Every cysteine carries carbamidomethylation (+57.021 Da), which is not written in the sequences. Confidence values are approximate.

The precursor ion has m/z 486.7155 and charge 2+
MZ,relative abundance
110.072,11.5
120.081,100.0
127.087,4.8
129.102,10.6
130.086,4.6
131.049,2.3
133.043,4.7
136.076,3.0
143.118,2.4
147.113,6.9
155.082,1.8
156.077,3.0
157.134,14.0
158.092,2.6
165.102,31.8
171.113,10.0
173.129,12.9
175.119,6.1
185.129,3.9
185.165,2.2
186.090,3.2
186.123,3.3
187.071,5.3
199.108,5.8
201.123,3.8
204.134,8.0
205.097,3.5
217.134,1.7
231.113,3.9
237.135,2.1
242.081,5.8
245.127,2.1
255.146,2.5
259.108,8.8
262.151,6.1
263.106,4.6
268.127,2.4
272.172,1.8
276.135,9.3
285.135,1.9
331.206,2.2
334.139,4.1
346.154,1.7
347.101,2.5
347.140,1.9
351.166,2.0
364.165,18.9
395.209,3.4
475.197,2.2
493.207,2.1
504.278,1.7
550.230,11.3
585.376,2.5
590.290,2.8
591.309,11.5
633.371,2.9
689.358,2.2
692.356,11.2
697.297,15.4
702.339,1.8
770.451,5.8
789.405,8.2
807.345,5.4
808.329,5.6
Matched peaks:
* 147.113 = y1
* 204.134 = y2
* 364.165 = y3
* 493.207 = y4
* 550.230 = y5
* 697.297 = y6
* 276.135 = b2
* 129.102 = y1-18
* 130.086 = y1-17
* 186.123 = y2-18
* 346.154 = y3-18
* 347.140 = y3-17
* 475.197 = y4-18
* 807.345 = y7-18
* 808.329 = y7-17
* 259.108 = b2-17
* 395.209 = a3
* 187.071 = internal-GE
* 205.097 = internal-FG
* 334.139 = internal-FGE
* 347.101 = internal-GEC
* 120.081 = immonium F
* 133.043 = immonium C(cam)
Matches: {"FQFGECGK": "confident"}
Modifications: only the fixed ones | Molecular formula: C43H61N11O13S | Calculated monoisotopic mass: 971.4171 Da | Precursor error: -0.7 ppm | Intensity explained: 53% | Cleavages seen: 6 of 7 | Observed mass: 971.416 Da | Residues whose order the peaks leave open: F1-Q2

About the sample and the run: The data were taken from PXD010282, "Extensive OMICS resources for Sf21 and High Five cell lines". Species listed for the study: Spodoptera frugiperda and Trichoplusia ni. The digest was prepared with trypsin. Fragment peaks have been charge-reduced to 1+ wherever their charge could be determined.